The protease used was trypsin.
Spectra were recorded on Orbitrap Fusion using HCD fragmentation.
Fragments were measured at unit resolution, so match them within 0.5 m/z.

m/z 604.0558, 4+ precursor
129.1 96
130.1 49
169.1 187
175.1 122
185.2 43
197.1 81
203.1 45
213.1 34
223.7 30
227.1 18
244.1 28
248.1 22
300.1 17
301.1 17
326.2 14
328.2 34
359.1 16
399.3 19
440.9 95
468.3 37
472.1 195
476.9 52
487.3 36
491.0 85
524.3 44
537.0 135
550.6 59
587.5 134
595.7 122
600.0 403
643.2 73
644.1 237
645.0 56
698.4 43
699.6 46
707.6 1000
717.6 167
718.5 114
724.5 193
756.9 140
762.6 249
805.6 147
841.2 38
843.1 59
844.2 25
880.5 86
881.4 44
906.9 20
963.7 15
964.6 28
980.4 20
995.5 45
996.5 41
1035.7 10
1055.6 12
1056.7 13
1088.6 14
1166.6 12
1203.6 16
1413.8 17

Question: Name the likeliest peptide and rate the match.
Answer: KDGWNQNHFITPVSTLERDR
Estimated probability: 99%
Lower-ranked matches: none

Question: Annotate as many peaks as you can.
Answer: {"175.1": "y1", "223.7": "y3++", "244.1": "b2", "487.3": "b4", "491.0": "b8++", "537.0": "y9++", "587.5": "y10++", "600.0": "p-H2O++++", "643.2": "y16+++", "644.1": "y11++", "717.6": "y12++", "724.5": "y18+++", "762.6": "y19+++", "843.1": "y14++", "906.9": "y15++", "980.4": "b8"}

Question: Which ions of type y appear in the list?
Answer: y1, y3, y9, y10, y11, y12, y14, y15, y16, y18 and y19.

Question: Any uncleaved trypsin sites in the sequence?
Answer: 2, C-terminal to K1 and R18.

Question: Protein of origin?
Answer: Plakophilin-4 (Pkp4, Q68FH0), residues 1002 to 1021.

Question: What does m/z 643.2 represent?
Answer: The ion observed at m/z 643.2 is y16+++. It represents the last 16 residues (NQNHFITPVSTLERDR), charge 3+.